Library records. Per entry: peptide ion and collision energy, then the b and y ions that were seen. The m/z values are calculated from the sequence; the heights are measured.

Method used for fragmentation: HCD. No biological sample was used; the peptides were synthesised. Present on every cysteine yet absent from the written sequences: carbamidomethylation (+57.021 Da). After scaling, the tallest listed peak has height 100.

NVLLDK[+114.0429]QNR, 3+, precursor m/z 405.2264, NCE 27
175.119 11 <y1>
214.119 34 <b2>
289.162 27 <y2>
327.203 9 <b3>
330.183 15 <y4++>
387.696 25 <y5++>
417.220 38 <y3>
444.238 69 <y6++>
500.780 43 <y7++>
555.314 7 <b5>
659.358 22 <y4>
774.385 100 <y5>
887.469 26 <y6>

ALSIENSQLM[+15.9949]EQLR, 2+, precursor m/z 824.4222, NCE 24
175.119 28 <y1>
185.128 22 <b2>
272.160 43 <b3>
288.203 27 <y2>
385.245 13 <b4>
416.262 23 <y3>
514.287 20 <b5>
545.304 41 <y4>
567.782 6 <y9++>
628.330 14 <b6>
632.304 18 <y10++>
688.846 28 <y11++>
692.340 58 <y5>
715.362 13 <b7>
732.362 41 <y12++>
788.904 6 <y13++>
805.424 66 <y6>
843.421 9 <b8>
933.482 47 <y7>
956.505 14 <b9>
1020.514 68 <y8>
1103.540 6 <b10>
1134.557 96 <y9>
1232.583 3 <b11>
1263.600 100 <y10>
1360.641 4 <b12>
1376.684 10 <y11>
1463.716 18 <y12>
1473.725 6 <b13>

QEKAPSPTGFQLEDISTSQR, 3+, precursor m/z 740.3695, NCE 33
175.119 15 <y1>
258.108 7 <b2>
303.178 4 <y2>
390.210 14 <y3>
420.217 5 <b8++>
448.727 5 <b9++>
457.241 11 <b4>
491.257 23 <y4>
522.261 11 <b10++>
578.289 84 <y5>
586.291 8 <b11++>
641.325 8 <b6>
691.373 57 <y6>
707.354 2 <b13++>
789.892 7 <y14++>
806.400 79 <y7>
821.410 6 <b15++>
839.426 3 <b8>
881.934 3 <y16++>
896.447 7 <b9>
935.443 100 <y8>
981.500 2 <y18++>
1043.516 10 <b10>
1048.527 73 <y9>
1171.574 2 <b11>
1176.585 17 <y10>

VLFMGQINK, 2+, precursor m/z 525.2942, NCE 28
147.113 2 <y1>
213.160 35 <b2>
261.156 7 <y2>
360.228 10 <b3>
374.240 4 <y3>
419.218 9 <y7++>
475.760 2 <y8++>
502.298 2 <y4>
559.320 30 <y5>
690.360 33 <y6>
837.429 100 <y7>
950.513 13 <y8>

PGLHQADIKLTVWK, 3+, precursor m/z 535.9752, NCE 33
147.113 52 <y1>
155.081 27 <b2>
203.116 2 <b4++>
267.145 13 <b5++>
268.166 8 <b3>
302.664 5 <b6++>
333.192 57 <y2>
360.177 39 <b7++>
387.747 20 <y6++>
405.224 25 <b4>
416.719 2 <b8++>
432.261 13 <y3>
444.289 56 <y7++>
480.767 11 <b9++>
501.803 3 <y8++>
533.308 44 <y4>
537.309 12 <b10++>
587.833 13 <b11++>
601.351 11 <y10++>
604.320 13 <b6>
637.367 10 <b12++>
646.392 90 <y5>
669.880 29 <y11++>
719.347 100 <b7>
726.422 7 <y12++>
730.406 3 <b13++>
754.933 28 <y13++>
774.487 32 <y6>
832.431 31 <b8>
887.571 5 <y7>
960.526 6 <b9>
1002.598 5 <y8>
1073.610 10 <b10>
1201.694 6 <y10>

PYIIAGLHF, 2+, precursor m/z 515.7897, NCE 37
166.086 9 <y1>
261.123 84 <b2>
303.145 100 <y2>
374.207 18 <b3>
416.229 5 <y3>
473.251 15 <y4>
487.292 2 <b4>
544.288 28 <y5>
615.350 5 <b6>
657.372 24 <y6>
728.434 1 <b7>
770.456 18 <y7>
933.519 11 <y8>

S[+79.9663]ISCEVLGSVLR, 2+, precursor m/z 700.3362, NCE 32
175.119 21 <y1>
281.090 10 <b2>
288.203 8 <y2>
368.122 6 <b3>
387.271 7 <y3>
474.303 15 <y4>
516.779 2 <y9++>
531.325 92 <y5>
644.409 100 <y6>
657.195 2 <b5>
743.477 62 <y7>
872.520 56 <y8>
1032.551 38 <y9>
1119.583 43 <y10>

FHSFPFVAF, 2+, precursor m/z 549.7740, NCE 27
166.086 100 <y1>
237.123 83 <y2>
285.135 10 <b2>
308.648 6 <b5++>
336.192 4 <y3>
372.167 8 <b3>
382.182 5 <b6++>
431.716 17 <b7++>
467.235 4 <b8++>
519.235 17 <b4>
580.313 3 <y5>
616.288 7 <b5>
763.356 88 <b6>
862.425 78 <b7>
933.462 40 <b8>